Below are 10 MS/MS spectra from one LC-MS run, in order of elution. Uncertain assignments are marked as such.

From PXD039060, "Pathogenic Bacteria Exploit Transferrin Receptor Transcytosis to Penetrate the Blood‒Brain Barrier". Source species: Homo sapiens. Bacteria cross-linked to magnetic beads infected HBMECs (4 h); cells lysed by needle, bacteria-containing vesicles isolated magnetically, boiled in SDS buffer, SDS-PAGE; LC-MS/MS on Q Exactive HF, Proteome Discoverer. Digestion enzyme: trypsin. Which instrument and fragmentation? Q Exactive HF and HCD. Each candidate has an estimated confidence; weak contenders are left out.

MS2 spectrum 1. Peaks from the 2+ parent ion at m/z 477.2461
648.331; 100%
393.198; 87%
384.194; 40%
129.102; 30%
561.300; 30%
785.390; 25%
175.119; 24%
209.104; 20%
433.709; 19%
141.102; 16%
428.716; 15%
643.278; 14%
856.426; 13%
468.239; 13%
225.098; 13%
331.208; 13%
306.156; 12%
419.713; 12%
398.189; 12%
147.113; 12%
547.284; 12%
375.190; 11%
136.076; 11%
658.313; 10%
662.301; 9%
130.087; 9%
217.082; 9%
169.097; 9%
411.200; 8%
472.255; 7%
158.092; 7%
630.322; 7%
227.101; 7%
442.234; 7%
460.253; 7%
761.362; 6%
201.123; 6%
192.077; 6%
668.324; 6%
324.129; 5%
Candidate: PAHSTEVGR [confident, 99%]
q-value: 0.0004
From protein: Leucine-rich repeat flightless-interacting protein 1 (LRRFIP1, Q32MZ4)
Specificity: one end was not made by the enzyme
Ion assignments: y1 (175.12) | y3 (331.21) | y4 (460.25) | y5 (561.30) | y6 (648.33) | y7 (785.39) | y7 2+ (393.20) | y8 (856.43) | y8 2+ (428.72) | b2 (169.10) | b3 (306.16) | y1-NH3 (158.09) | y6-H2O (630.32) | y7-H2O 2+ (384.19) | y8-H2O 2+ (419.71) | b8-H2O (761.36) | a2 (141.10) | precursor-H2O 2+ (468.24) | int(AH) (209.10) | int(HS) (225.10)

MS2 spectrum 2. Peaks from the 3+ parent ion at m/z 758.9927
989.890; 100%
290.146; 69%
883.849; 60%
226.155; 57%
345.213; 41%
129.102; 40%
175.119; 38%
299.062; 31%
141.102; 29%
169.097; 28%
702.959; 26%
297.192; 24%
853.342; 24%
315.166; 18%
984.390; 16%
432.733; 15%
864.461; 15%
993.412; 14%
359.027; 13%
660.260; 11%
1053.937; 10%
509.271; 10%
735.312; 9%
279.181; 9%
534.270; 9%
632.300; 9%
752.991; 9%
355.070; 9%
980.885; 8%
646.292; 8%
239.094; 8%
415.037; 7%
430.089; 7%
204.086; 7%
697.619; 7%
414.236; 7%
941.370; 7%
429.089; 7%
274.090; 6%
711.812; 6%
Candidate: no peptide assigned

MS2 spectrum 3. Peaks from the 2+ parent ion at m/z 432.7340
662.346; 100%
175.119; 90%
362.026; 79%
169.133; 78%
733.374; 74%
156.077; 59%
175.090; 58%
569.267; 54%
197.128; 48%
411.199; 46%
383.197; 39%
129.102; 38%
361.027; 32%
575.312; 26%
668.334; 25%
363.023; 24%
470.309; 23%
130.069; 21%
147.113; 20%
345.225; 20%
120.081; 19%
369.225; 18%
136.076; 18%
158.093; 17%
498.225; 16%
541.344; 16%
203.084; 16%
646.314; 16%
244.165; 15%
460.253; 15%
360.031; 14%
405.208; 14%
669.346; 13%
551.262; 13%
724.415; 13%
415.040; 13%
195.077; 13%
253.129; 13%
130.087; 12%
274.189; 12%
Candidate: VPVASPSAH [confident, 99%]
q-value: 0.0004
From protein: Serine/threonine-protein kinase MARK2 (MARK2, Q7KZI7)
Specificity: one end was not made by the enzyme
Ion assignments: y1 (156.08) | y4 (411.20) | y5 (498.23) | y6 (569.27) | y7 (668.33) | y8 2+ (383.20) | b2 (197.13) | y6-H2O (551.26) | a2 (169.13)

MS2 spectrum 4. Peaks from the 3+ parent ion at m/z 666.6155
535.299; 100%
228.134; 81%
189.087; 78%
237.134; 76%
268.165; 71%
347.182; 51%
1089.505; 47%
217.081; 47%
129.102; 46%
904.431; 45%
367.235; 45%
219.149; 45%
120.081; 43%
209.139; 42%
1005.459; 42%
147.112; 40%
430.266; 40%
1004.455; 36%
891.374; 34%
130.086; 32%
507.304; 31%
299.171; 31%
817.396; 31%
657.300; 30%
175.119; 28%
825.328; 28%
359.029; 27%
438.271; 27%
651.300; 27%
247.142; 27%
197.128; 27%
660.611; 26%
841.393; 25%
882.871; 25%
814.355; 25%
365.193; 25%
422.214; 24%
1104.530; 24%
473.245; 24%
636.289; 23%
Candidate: SENGLEFTSSGSANTETTK and a calcium ion in place of two protons (+37.947 Da), position not fixed by the fragments [possible, 40%]
Ion assignments: y1 (147.11) | y17 2+ (891.37) | b2 (217.08) | y1-H2O (129.10) | y1-NH3 (130.09) | y13-NH3 2+ (657.30) | y17-NH3 2+ (882.87) | a2 (189.09) | precursor-H2O 3+ (660.61) | Imm-F (120.08)

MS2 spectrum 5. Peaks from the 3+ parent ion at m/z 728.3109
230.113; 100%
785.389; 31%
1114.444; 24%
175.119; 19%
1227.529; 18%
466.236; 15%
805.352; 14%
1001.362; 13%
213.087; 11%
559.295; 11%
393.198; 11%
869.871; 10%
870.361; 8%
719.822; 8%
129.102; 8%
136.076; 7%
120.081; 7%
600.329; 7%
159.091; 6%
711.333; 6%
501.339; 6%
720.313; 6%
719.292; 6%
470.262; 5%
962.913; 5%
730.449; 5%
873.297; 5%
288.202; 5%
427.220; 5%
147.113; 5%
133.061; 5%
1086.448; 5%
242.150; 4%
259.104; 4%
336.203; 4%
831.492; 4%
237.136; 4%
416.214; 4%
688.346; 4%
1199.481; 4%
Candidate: SGNWESSEGWGAQPEGAGAQR with a sodium ion in place of a proton (+21.982 Da) (unlocalised) [possible, 40%]
Ion assignments: y1 (175.12) | y6 (559.30) | y8 (785.39) | y8 2+ (393.20) | y16 2+ (805.35) | y17 2+ (869.87) | y18 2+ (962.91) | b3 (259.10) | Imm-W (159.09)

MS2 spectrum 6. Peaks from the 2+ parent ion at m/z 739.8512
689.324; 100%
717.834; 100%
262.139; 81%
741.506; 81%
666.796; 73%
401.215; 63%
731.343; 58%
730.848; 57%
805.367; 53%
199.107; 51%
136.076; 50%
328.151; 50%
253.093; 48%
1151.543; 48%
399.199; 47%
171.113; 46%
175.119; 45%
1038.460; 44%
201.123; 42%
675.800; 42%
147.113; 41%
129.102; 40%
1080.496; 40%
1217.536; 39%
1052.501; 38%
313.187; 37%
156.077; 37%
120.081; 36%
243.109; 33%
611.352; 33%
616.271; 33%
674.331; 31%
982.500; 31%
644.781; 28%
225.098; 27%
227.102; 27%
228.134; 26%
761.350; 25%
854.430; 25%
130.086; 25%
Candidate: TPELNLDQFHDK and a sodium ion in place of a proton (+21.982 Da), position not fixed by the fragments [probable, 90%]
From protein: Calnexin (CANX, P27824)
Ion assignments: y1 (147.11) | y2 (262.14) | y3 (399.20) | y5 (674.33) | y8 (1038.46) | y9 (1151.54) | y11 2+ (689.32) | b2 (199.11) | b3 (328.15) | b7 (805.37) | b9 (1080.50) | b11 2+ (666.80) | y1-H2O (129.10) | y1-NH3 (130.09) | a2 (171.11) | a9 (1052.50) | precursor-H2O 2+ (730.85) | precursor-NH3 2+ (731.34) | int(HD-CO) (225.10) | int(PE) (227.10) | int(LN) (228.13) | int(HD) (253.09) | Imm-F (120.08)

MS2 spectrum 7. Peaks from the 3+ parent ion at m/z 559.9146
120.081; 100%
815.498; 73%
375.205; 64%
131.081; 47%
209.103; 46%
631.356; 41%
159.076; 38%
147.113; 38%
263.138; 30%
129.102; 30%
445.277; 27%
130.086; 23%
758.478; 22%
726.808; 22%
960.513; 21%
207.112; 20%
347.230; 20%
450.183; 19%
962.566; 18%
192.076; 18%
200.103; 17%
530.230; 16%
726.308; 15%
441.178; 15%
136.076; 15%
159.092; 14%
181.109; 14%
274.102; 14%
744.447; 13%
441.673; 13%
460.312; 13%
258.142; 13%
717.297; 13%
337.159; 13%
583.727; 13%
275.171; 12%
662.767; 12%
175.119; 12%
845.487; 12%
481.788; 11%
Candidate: AHQVVEDGYEFFAK, carrying a calcium ion in place of two protons (+37.947 Da) at an undetermined site [possible, 40%]
Ion assignments: y1 (147.11) | y7 2+ (450.18) | b2 (209.10) | b3 (337.16) | b10 2+ (583.73) | y1-H2O (129.10) | y1-NH3 (130.09) | y7-H2O 2+ (441.18) | y7-NH3 2+ (441.67) | y11-NH3 2+ (662.77) | y12-H2O 2+ (726.31) | y12-NH3 2+ (726.81) | a2 (181.11) | Imm-F (120.08) | Imm-Y (136.08)

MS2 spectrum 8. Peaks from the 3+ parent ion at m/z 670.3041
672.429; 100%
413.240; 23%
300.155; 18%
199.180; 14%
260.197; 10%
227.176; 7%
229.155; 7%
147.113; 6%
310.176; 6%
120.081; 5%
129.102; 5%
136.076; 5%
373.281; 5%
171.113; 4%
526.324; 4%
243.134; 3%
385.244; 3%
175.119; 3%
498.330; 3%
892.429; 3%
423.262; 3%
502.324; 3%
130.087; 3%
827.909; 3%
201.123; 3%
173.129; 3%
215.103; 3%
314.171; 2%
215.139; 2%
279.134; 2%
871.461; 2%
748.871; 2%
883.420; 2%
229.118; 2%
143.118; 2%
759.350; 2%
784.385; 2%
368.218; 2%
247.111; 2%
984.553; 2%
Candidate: unassigned

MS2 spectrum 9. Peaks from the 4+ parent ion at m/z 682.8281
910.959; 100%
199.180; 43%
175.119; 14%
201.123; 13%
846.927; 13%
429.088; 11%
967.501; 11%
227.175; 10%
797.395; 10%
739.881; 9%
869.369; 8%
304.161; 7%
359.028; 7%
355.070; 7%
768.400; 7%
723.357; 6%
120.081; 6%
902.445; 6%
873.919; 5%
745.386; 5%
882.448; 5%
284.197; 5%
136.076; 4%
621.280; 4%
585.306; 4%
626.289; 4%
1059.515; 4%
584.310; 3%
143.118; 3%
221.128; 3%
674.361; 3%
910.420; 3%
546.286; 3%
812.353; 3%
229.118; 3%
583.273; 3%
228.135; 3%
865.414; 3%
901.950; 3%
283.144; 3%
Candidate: DRPQEADGIDSVIVVDNVPQVGPDR with a calcium ion in place of two protons (+37.947 Da) (unlocalised) [possible, 40%]
Ion assignments: y1 (175.12) | y7 (768.40) | y13 2+ (723.36) | y16 2+ (873.92) | b5 (626.29) | b7 (812.35) | b8 (869.37) | y16-NH3 2+ (865.41)

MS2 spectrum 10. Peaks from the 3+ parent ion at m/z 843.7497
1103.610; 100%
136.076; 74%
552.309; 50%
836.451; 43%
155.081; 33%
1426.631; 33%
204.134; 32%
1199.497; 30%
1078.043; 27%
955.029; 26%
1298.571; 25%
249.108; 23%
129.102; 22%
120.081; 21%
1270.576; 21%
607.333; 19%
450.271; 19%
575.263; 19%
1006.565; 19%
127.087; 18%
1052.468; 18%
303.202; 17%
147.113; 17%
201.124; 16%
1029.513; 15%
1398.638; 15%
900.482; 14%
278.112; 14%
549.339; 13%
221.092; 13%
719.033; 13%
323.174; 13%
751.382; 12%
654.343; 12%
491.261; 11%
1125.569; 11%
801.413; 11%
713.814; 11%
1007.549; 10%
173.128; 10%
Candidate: YGGPPPDSVYSGVQPGIGTEVFVGK and a sodium ion in place of a proton (+21.982 Da), position not fixed by the fragments [probable, 90%]
From protein: Heterogeneous nuclear ribonucleoprotein R (HNRNPR, O43390)
Ion assignments: y1 (147.11) | y2 (204.13) | y3 (303.20) | y4 (450.27) | y5 (549.34) | y8 (836.45) | y10 (1006.57) | y11 (1103.61) | y11 2+ (552.31) | y20 2+ (1029.51) | y21 2+ (1078.04) | y22 3+ (751.38) | b2 (221.09) | b3 (278.11) | b12 (1199.50) | b13 (1298.57) | b14 (1426.63) | y1-H2O (129.10) | y12-H2O 2+ (607.33) | a13 (1270.58) | a14 (1398.64) | int(GP-CO) (127.09) | int(GP) (155.08) | Imm-F (120.08) | Imm-Y (136.08)